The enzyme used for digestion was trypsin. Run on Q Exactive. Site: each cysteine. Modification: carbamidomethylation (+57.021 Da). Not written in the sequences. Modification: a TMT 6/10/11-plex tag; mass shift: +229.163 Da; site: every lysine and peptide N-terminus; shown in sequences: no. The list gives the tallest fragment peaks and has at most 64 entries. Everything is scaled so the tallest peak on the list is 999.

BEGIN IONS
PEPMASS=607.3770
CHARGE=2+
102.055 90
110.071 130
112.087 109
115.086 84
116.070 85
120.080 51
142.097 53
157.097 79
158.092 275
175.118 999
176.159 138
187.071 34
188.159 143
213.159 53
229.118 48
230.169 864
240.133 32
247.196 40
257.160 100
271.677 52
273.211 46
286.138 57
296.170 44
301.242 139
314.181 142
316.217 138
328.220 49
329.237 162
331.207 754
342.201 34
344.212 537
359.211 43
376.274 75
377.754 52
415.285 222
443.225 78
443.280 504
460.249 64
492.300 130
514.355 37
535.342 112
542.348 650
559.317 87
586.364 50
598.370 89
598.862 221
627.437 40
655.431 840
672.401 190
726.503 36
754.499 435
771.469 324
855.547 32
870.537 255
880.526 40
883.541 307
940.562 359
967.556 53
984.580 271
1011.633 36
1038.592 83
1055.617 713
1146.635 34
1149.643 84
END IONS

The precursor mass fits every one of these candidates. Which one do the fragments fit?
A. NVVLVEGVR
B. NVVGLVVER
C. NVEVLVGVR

NVVLVEGVR, option A.

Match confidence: almost certain, 99%
Identified fragments:
ion	m/z
imm E	102.06
imm R-NH3	112.09
int GV	157.10
y1-NH3	158.09
y1	175.12
int EG	187.07
int VL	213.16
int VE	229.12
cleaved tag	230.17
y2-NH3	257.16
int VEG	286.14
y3-NH3	314.18
a1	316.22
y3	331.21
int LVE	342.20
b1	344.21
a2	415.29
y4-NH3	443.23
b2	443.28
y4	460.25
a3	514.36
b3	542.35
y5	559.32
prec-H2O^2	598.37
prec-NH3^2	598.86
a4	627.44
b4	655.43
y6	672.40
a5	726.50
b5	754.50
y7	771.47
a6	855.55
y8	870.54
b6	883.54
b7	940.56